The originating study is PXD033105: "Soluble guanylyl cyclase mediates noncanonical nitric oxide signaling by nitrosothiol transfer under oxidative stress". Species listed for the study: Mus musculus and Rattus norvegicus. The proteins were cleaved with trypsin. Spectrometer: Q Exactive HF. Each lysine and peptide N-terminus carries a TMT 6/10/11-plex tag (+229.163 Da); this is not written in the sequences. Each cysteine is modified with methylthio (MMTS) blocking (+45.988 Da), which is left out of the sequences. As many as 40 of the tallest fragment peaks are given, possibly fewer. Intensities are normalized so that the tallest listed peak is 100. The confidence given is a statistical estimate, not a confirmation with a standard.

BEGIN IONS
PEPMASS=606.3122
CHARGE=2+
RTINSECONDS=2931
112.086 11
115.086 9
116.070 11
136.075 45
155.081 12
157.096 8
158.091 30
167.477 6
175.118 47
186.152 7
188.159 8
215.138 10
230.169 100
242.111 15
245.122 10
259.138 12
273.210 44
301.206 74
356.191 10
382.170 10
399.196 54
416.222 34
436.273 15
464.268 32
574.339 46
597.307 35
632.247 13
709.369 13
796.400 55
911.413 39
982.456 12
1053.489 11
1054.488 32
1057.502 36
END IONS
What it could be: {"AYSTGSPGSR": "99%"}
Monoisotopic mass: 1210.6145 Da
Mass error: -3.8 ppm
Bonds covered: 5 of 9
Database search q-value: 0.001
Observed mass: 1210.610 Da
Fragment matches: 230.169 (whole tag), 301.206 (b1), 796.400 (b6), 399.196 (y4-NH3), 175.118 (y1), 136.075 (imm(Y)), 273.210 (a1), 911.413 (y9), 597.307 (precursor-H2O++), 416.222 (y4), 464.268 (b2), 158.091 (y1-NH3), 242.111 (int. GSP), 436.273 (a2), 709.369 (b5), 155.081 (int. PG), 112.086 (imm(R-NH3)), 245.122 (y2-NH3)